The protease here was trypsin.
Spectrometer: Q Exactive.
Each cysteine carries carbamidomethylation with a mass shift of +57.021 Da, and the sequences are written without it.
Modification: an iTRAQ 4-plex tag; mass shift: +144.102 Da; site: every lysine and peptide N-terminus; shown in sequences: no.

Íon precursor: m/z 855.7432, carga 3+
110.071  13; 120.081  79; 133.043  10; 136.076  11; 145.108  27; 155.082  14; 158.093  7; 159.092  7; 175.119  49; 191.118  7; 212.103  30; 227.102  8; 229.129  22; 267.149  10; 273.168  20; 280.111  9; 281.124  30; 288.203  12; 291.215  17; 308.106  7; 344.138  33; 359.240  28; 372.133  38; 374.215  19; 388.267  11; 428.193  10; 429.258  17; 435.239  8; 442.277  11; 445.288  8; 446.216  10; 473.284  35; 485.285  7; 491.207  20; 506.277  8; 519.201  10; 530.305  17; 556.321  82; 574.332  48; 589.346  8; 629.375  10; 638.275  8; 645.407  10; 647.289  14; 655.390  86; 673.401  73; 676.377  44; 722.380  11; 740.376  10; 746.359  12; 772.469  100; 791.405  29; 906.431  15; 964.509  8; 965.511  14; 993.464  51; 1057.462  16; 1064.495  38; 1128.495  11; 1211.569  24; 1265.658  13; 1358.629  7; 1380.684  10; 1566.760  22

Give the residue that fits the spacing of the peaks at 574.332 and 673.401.
The gap amounts to 99.069; the matching residue is valine (V) at residue mass 99.068.

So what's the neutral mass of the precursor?
From (m/z − 1.00728) × 3 we get 2564.208 Da.

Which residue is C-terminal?
Arginine [R].

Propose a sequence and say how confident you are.
QTVTVVPGGCFFASDDSFAM[+15.9949]IR (prob. 99%)

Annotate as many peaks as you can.
Imm-F: 120.081
Imm-C(cam): 133.043
cleaved tag: 145.108
internal PG: 155.082
y1-NH3: 158.093
y1: 175.119
internal PGG: 212.103
b1: 273.168
internal CF-CO: 280.111
y2: 288.203
internal CF: 308.106
internal PGGC: 372.133
b2: 374.215
y3: 435.239
y4-CH4SO: 442.277
a3: 445.288
b3: 473.284
y4: 506.277
internal PGGCF: 519.201
b4-H2O: 556.321
b4: 574.332
y5-CH4SO: 589.346
a5: 645.407
b5-H2O: 655.390
b5: 673.401
y6-CH4SO: 676.377
y6: 740.376
b6: 772.469
y7-CH4SO: 791.405
y8-CH4SO: 906.431
y9-CH4SO: 993.464
y9: 1057.462
y10-CH4SO: 1064.495
y10: 1128.495
y11-CH4SO: 1211.569
y12-CH4SO: 1358.629

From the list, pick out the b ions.
b1, b2, b3, b4, b5 and b6.